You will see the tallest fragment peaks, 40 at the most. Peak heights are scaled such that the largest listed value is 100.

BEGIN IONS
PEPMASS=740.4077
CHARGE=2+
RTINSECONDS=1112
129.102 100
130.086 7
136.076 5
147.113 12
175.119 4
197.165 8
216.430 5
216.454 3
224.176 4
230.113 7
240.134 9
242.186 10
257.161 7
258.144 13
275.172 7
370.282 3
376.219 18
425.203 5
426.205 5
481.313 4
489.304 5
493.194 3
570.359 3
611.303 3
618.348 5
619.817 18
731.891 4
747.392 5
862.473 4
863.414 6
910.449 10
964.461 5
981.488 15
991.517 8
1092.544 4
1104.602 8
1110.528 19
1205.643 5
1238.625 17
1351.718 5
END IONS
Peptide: KIKEAYEEITQK - very strong
PTMs: none
Theoretical neutral mass: 1478.7981 Da
Precursor mass error: +1.9 ppm
Explained intensity: 87%
Backbone bonds with an ion: 11 of 11
From protein: Annexin (EmuJ_000243600, A0A087W1V1)
Position in protein: 119-130
Species: Echinococcus multilocularis
Order not shown by the fragments: none
Assignments: y1 147.113; y2 275.172; y3 376.219; y4 489.304; y5 618.348; y6 747.392; y7 910.449; y8 981.488; y9 1110.528; y10 1238.625; y10(2+) 619.817; y11 1351.718; b2 242.186; b3 370.282; b5 570.359; b7 862.473; b8 991.517; b9 1104.602; b10 1205.643; y1-H2O 129.102; y1-NH3 130.086; y2-H2O 257.161; y2-NH3 258.144; y8-NH3 964.461; y10-NH3(2+) 611.303; b2-H2O 224.176; b4-H2O 481.313; parent-NH3(2+) 731.891; internal-TQ 230.113; internal-EAYE 493.194; immonium Y 136.076

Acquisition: Sample: Echinococcus multilocularis. Conditions of this sample: material: metacestode vesicle tissue; method: nanoLC C18, Q Exactive, data-dependent label-free. Peptides were generated by digestion with trypsin. The method of fragmentation was HCD.